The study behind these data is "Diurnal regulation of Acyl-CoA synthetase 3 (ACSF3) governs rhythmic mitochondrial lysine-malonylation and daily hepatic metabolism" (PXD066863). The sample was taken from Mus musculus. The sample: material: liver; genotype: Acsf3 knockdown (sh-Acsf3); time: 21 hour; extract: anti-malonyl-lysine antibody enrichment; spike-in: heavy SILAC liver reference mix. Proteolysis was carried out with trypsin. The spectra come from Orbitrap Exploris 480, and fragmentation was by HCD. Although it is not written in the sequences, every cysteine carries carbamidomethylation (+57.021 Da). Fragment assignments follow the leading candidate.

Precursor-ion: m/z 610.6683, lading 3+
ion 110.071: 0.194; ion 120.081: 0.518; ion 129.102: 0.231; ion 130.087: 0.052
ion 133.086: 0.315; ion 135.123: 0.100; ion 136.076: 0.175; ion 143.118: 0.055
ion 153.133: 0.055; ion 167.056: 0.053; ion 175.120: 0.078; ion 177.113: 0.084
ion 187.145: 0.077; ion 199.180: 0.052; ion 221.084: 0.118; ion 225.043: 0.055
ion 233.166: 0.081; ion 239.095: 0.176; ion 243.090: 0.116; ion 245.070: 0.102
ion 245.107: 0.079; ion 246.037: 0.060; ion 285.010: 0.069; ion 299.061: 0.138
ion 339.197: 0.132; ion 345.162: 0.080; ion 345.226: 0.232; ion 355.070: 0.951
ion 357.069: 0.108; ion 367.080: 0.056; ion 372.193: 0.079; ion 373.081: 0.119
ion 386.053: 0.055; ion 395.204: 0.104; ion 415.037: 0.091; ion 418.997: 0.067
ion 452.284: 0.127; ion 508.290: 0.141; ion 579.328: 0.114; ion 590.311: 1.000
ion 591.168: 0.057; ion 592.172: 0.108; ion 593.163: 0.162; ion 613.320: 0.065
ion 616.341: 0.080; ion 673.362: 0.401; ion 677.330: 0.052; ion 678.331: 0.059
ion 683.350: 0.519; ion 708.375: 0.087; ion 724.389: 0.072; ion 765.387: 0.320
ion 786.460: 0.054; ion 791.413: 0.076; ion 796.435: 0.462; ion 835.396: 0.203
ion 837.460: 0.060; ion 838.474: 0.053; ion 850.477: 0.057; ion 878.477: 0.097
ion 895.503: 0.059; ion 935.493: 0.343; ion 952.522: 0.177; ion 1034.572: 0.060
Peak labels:
110.071 → imm(H)
135.123 → y1-H2O
153.133 → y1
339.197 → y3
345.162 → internal IAC
395.204 → b4
452.284 → y4
508.290 → b5
579.328 → b6
683.350 → y6
708.375 → b7
765.387 → b8
796.435 → y7
850.477 → a9
878.477 → b9
895.503 → y8
935.493 → b10
952.522 → y9
1034.572 → b11
Candidate sequences:
- VSHALAEGLGVIACIGEK[Label:13C(6)]: 0.99
PTMs: a heavy SILAC label on K18
Calculated monoisotopic mass: 1828.9812 Da
Intensity explained: 32%
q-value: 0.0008
Protein match: Triosephosphate isomerase (Tpi1, P17751)
Organism: Mus musculus
Measured neutral mass: 1828.983 Da
Order not shown by the fragments: V1-A4, A13-C14, G16-E17